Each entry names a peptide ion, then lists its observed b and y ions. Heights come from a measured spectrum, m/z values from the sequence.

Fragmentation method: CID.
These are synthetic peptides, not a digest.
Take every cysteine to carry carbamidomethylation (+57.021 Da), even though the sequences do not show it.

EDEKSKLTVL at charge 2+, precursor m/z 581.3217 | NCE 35
1. 231.170 (23) y2
2. 394.766 (8) y7^2+
3. 459.287 (100) y8^2+
4. 466.240 (15) b8^2+
5. 502.214 (31) b4
6. 515.774 (38) b9^2+
7. 516.800 (77) y9^2+
8. 660.429 (46) y6
9. 788.524 (23) y7
10. 830.425 (15) b7
11. 931.473 (23) b8

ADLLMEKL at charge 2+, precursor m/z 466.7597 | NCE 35
1. 187.071 (11) b2
2. 260.197 (11) y2
3. 300.155 (42) b3
4. 373.728 (19) y6^2+
5. 389.239 (43) y3
6. 401.212 (43) b7^2+
7. 413.239 (49) b4
8. 431.241 (5) y7^2+
9. 520.280 (100) y4
10. 544.280 (21) b5
11. 633.364 (53) y5
12. 673.323 (28) b6
13. 746.448 (33) y6
14. 801.417 (63) b7
15. 861.475 (2) y7

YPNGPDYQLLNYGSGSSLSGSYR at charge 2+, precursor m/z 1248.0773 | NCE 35
1. 375.166 (2) b3
2. 425.214 (2) y3
3. 432.188 (2) b4
4. 482.236 (10) y4
5. 529.241 (3) b5
6. 569.268 (18) y5
7. 644.267 (24) b6
8. 667.802 (1) y13^2+
9. 682.352 (8) y6
10. 769.384 (18) y7
11. 807.331 (5) b7
12. 844.916 (3) y16^2+
13. 856.416 (11) y8
14. 913.437 (27) y9
15. 935.389 (9) b8
16. 1000.469 (24) y10
17. 1032.487 (11) y19^2+
18. 1048.473 (9) b9
19. 1057.491 (96) y11
20. 1060.998 (23) y20^2+
21. 1118.019 (12) y21^2+
22. 1161.557 (20) b10
23. 1166.546 (43) y22^2+
24. 1220.554 (57) y12
25. 1275.600 (10) b11
26. 1334.597 (100) y13
27. 1438.664 (12) b12
28. 1447.681 (54) y14
29. 1495.685 (2) b13
30. 1560.765 (46) y15
31. 1582.717 (3) b14
32. 1639.739 (1) b15
33. 1688.824 (26) y16
34. 1851.887 (36) y17
35. 1926.887 (1) b18
36. 1966.914 (1) y18